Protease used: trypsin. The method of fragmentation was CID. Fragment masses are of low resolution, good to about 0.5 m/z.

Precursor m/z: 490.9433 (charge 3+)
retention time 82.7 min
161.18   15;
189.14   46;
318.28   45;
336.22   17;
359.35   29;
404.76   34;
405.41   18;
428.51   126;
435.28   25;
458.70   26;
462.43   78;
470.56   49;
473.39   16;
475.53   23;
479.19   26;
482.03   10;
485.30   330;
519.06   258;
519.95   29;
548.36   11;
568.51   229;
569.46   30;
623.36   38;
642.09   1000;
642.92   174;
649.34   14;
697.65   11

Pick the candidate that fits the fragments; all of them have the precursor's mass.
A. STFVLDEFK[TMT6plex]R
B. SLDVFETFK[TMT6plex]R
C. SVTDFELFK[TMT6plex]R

A, namely STFVLDEFK[TMT6plex]R.

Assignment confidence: firm, 99%
Assignments:
m/z 404.76: y4^2
m/z 462.43: y5^2
m/z 519.06: y6^2
m/z 568.51: y7^2
m/z 642.09: y8^2
m/z 428.51: y8^3
m/z 189.14: b2
m/z 336.22: b3
m/z 435.28: b4
m/z 548.36: b5
m/z 470.56: b8^2
m/z 318.28: b3-18
m/z 485.30: precursor-18^3